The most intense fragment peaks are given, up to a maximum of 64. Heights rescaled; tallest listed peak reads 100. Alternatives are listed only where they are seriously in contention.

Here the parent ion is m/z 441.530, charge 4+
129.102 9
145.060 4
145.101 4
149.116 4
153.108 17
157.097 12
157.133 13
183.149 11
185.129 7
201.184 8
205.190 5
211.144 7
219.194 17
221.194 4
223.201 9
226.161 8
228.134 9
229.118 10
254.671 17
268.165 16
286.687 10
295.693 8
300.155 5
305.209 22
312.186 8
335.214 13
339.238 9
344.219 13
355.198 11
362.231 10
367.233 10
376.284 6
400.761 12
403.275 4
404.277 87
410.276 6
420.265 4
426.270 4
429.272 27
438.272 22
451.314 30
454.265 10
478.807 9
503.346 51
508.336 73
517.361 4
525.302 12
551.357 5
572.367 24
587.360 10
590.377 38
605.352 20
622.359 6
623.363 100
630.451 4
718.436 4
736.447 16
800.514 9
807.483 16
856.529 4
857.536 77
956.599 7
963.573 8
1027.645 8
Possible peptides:
#1 (itraq8)-VVSPLGVAIDGK(itraq8)	confident
Chemical formula: C66[13C]14H139N19[15N]2O22
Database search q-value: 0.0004
Taxon: Phaeodactylum tricornutum
Peak annotations: int(GV-CO) 129.102, int(GV) 157.097, int(AI-CO) 157.133, int(PL-CO) 183.149, int(AI) 185.129, int(PL) 211.144, y1^2+ 226.161, int(GVA) 228.134, int(ID) 229.118, y2^2+ 254.671, int(PLG) 268.165, int(AID) 300.155, cleaved tag 305.209, y3^2+ 312.186, int(SPLG) 355.198, int(PLGV) 367.233, a1 376.284, b1 404.277, int(PLGVA) 438.272, y1 451.314, b2 503.346, y2 508.336, b3-H2O 572.367, y9^2+ 587.360, b3 590.377, y3-H2O 605.352, y10-NH3^2+ 622.359, y3 623.363, y4-H2O 718.436, y4 736.447, b5 800.514, y5 807.483, b6 857.536, b7 956.599, y7 963.573, b8 1027.645

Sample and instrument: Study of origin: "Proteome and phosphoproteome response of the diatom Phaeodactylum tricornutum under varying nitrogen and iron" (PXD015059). Sample source (organism): Phaeodactylum tricornutum. Sample conditions: material: cells. The peptides come from proteins digested with trypsin. The data come from LTQ Orbitrap Velos.